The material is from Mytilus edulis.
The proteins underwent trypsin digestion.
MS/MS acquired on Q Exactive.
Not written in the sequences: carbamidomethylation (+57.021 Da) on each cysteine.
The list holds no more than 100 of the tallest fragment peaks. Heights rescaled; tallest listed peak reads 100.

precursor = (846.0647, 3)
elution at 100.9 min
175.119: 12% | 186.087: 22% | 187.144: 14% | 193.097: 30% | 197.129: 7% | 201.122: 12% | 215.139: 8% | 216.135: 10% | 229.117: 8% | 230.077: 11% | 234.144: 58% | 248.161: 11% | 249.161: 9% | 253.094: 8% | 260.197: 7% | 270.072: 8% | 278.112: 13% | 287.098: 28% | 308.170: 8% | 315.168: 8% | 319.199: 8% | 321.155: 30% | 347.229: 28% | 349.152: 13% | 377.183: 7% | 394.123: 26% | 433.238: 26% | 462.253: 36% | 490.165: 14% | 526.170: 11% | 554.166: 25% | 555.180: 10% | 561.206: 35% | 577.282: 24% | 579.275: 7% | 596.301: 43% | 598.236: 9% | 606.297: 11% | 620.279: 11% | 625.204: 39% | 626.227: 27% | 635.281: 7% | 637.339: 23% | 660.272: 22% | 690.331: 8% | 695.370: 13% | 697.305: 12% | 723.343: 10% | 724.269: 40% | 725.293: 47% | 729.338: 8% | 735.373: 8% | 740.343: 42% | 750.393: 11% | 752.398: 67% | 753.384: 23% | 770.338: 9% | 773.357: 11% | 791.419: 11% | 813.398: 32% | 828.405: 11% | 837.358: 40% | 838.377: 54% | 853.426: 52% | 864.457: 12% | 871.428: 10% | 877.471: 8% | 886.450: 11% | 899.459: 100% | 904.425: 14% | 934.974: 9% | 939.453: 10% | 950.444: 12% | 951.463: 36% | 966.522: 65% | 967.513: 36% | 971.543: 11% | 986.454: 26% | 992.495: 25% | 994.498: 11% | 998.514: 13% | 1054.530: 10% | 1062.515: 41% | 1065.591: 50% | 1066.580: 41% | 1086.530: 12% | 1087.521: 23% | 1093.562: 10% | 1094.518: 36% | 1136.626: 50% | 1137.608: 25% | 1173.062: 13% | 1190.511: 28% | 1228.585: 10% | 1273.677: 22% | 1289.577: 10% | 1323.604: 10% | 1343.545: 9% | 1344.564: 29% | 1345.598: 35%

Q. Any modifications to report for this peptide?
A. Yes. Modification list: oxidation on M6.

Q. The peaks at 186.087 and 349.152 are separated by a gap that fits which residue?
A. The spacing of 163.065 matches tyrosine (Y), whose residue mass is 163.063.

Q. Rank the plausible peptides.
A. GAGYGM[+15.9949]DTIRVDGNDVFGVYNATK
Posterior probability: 99%

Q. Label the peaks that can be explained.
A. y8 899.459, y7 752.398, y5 596.301, y20-CH4SO 2+ 1062.515, y20 2+ 1094.518, a4 321.155, y4 433.238, y18 2+ 992.495, b3 186.087, b4 349.152, y9 998.514, y6 695.370, y2 248.161, y17 2+ 934.974, y3 319.199, y7-NH3 735.373, y5-NH3 579.275

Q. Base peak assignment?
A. That peak, m/z 899.459, is y8: the last 8 residues (FGVYNATK), charge 1+.

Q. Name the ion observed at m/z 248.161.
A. Peak at m/z 248.161, assigned y2: the last 2 residues (TK), charge 1+.

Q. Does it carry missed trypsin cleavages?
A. 1 altogether: after R10.

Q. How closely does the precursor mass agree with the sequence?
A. Computed m/z 846.0639, giving +0.9 ppm error.